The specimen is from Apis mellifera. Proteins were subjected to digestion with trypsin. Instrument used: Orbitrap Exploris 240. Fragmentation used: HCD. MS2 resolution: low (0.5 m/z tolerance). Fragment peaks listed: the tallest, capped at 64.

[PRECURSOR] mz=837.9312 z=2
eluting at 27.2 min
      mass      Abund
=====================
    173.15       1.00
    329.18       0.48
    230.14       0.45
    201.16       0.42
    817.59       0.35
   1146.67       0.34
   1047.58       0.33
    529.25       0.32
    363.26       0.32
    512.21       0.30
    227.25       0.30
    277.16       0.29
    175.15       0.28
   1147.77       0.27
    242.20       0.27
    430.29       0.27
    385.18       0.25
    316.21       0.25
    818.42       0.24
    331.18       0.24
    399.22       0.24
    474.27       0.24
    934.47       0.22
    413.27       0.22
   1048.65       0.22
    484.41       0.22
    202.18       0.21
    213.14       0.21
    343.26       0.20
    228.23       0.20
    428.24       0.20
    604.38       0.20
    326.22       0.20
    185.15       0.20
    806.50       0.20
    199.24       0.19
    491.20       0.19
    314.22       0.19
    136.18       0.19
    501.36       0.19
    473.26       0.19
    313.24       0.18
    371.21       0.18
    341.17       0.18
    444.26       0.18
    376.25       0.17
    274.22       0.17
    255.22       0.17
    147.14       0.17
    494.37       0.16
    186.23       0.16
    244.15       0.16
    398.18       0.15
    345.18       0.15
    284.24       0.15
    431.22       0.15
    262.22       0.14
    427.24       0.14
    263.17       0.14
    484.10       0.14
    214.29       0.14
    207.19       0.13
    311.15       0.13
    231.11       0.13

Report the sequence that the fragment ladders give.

Neutral precursor mass: 1673.848 Da, from m/z 837.9312 at charge 2+.

y series (read from the C-terminus; start 19.018, water plus a proton):
y1 147.14: +128.12 = K/Q
y2 262.22: +115.08 = D
y3 363.26: +101.04 = T
y4 491.20: +127.94 = K/Q
y5 604.38: +113.18 = L/I
y7 806.50: +202.12 = maybe A + M, or C + V, or D + S, or T + T; order not shown
y8 934.47: +127.97 = K/Q
y9 1047.58: +113.11 = L/I
y10 1146.67: +99.09 = V
Subtracting the last y ion from MH+: 528.19 = an unread stretch

b ions in order from the N-terminus, measured from a proton (1.007):
b2 201.16: +200.15 = maybe A + E, or C + P, or L/I + S, or T + V; order not shown
b3 316.21: +115.05 = D
b4 430.29: +114.08 = N
b5 529.25: +98.96 = V

Together the steps give {200.15}DNVVL(K/Q){202.12}L(K/Q)TD(K/Q), with each open stretch written as its mass. Each L may be isoleucine.

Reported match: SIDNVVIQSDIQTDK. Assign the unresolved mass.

SI accounts for the 200.15 gap (calc. 200.116).
SD accounts for the 202.12 gap (calc. 202.059).
Total: 1673.847 Da calculated, 1673.848 Da from the precursor.

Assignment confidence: 99%
Peaks accounted for: 147.14 [y1+], 173.15 [a2+], 201.16 [b2+], 244.15 [y2-H2O+], 262.22 [y2+], 316.21 [b3+], 345.18 [y3-H2O+], 363.26 [y3+], 413.27 [b4-NH3+], 430.29 [b4+], 473.26 [y4-H2O+], 474.27 [y4-NH3+], 491.20 [y4+], 501.36 [a5+], 512.21 [b5-NH3+], 529.25 [b5+], 604.38 [y5+], 806.50 [y7+], 934.47 [y8+], 1047.58 [y9+], 1048.65 [y9+ 13C], 1146.67 [y10+], 1147.77 [y10+ 13C]